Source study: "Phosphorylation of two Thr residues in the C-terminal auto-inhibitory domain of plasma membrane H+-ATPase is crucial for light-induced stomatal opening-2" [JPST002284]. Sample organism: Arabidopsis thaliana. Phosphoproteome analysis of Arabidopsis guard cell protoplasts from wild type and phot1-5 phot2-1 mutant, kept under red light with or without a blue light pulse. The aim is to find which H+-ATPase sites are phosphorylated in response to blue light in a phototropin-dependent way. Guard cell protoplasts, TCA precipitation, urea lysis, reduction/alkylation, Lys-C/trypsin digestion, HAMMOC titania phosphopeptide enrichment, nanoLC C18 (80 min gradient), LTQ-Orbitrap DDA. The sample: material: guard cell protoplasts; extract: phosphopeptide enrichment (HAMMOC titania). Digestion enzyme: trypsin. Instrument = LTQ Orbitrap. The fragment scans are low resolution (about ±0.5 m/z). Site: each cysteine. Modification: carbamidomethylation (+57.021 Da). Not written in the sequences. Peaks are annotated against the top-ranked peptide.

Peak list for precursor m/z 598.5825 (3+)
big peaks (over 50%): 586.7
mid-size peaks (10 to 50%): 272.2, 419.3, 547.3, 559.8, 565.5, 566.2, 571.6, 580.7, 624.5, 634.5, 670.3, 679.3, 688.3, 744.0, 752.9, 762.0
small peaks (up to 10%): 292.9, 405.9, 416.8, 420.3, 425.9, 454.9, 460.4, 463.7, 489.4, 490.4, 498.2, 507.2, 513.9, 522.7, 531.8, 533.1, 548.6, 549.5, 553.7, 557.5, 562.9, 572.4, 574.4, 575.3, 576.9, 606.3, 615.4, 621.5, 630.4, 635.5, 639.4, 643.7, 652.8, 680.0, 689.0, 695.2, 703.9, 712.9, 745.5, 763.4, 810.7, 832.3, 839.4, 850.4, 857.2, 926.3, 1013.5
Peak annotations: {"272.2": "y2+ +PR", "419.3": "y3+ +F", "490.4": "y4+ +A", "547.3": "y5+ +G", "634.5": "y6+ +S", "763.4": "y7+ +E", "850.4": "y8+ +S", "425.9": "y8++", "857.2": "b7+", "580.7": "b10++ +SSE", "624.5": "b11++ +S", "652.8": "b12++ +G", "688.3": "b13++ +A", "762.0": "b14++ +F", "839.4": "b7-H2O+", "531.8": "b10-H3PO4++", "571.6": "b10-H2O++", "575.3": "b11-H3PO4++", "639.4": "b13-H3PO4++", "679.3": "b13-H2O++", "712.9": "b14-H3PO4++", "752.9": "b14-H2O++", "566.2": "p-H3PO4+++", "420.3": "y3+ isotope", "635.5": "y6+ isotope"}
Candidates: {"RSSEES[Phospho]TSSESGAFPR": "less likely, 35%", "RSS[Phospho]EESTSSESGAFPR": "less likely, 25%", "RS[Phospho]SEESTSSESGAFPR": "less likely, 20%", "RSSEEST[Phospho]SSESGAFPR": "less likely, 10%"}
Positional isomers that this scan does not fully resolve.